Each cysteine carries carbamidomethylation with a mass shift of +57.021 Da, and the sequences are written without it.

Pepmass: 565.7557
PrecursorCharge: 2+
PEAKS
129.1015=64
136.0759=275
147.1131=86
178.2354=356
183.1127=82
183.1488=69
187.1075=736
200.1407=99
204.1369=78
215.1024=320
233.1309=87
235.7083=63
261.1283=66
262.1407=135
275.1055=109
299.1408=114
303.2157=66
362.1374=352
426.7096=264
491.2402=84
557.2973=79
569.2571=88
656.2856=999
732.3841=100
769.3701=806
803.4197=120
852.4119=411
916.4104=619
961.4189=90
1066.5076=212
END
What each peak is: y1 +K 147.1131, y2 +D 262.1407, y5 +SGY 569.2571, y6 +S 656.2856, y7 +L 769.3701, y8 +M(+15.99) 916.4104, b2 +DV 215.1024, b3 +M(+15.99) 362.1374, y1-H2O 129.1015, y8-CH4SO 852.4119, a2 187.1075, int M(+15.99)L-CO 233.1309, int M(+15.99)L 261.1283, imm(Y) 136.0759
Top hit: DVM(+15.99)LSSGYDK
ID confidence: 99%
PTMs: oxidation on M3; Molecular formula: C47H75N11O19S; Precursor mass error: +0.6 ppm; Matched intensity: 72%; Backbone bonds with an ion: 6 of 9; Residues whose order the peaks leave open: D1-V2, S6-Y8

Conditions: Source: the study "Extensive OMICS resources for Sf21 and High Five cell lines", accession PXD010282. The study's record names Spodoptera frugiperda and Trichoplusia ni. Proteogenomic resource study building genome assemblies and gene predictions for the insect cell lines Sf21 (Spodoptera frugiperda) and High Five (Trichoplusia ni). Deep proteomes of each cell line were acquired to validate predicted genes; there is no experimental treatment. Protease for the digest: trypsin. Charge deconvolution was applied to those fragments whose charge was readable.